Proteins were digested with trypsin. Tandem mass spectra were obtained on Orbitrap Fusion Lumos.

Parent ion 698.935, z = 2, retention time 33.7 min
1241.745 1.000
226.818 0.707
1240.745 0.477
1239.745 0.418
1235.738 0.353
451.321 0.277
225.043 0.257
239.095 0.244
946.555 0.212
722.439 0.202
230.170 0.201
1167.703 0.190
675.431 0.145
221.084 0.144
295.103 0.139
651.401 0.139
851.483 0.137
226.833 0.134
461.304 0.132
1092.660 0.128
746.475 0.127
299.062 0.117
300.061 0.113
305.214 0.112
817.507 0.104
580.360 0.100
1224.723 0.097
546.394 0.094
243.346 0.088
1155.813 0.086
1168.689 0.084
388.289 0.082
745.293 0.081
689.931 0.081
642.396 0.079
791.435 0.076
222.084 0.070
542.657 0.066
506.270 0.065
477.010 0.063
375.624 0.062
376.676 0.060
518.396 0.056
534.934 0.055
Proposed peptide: LK(tmtpro)EAAEK(tmtpro)
Conf.: near certain, 99%
Could also be: n/a
Modifications: a TMTpro tag on K2 and a TMTpro tag on K7 | Elemental formula: C50[13C]14H111N11[15N]4O18 | Calculated monoisotopic mass: 1395.8583 Da | Share of listed intensity explained: 24% | Cleavages seen: 6 of 6 | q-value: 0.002 | From protein: Chaperone protein DnaK (dnaK, Q6MNF8) | Position in protein: 254-260 | Order not shown by the fragments: none
Peak labels: 451.321 y_1+; 946.555 b_6+; 722.439 y_4+; 675.431 b_3+; 651.401 y_3+; 851.483 y_5+; 746.475 b_4+; 305.214 tag ion; 817.507 b_5+; 580.360 y_2+; 546.394 b_2+; 689.931 p-H2O++; 642.396 y_6++; 518.396 a_2+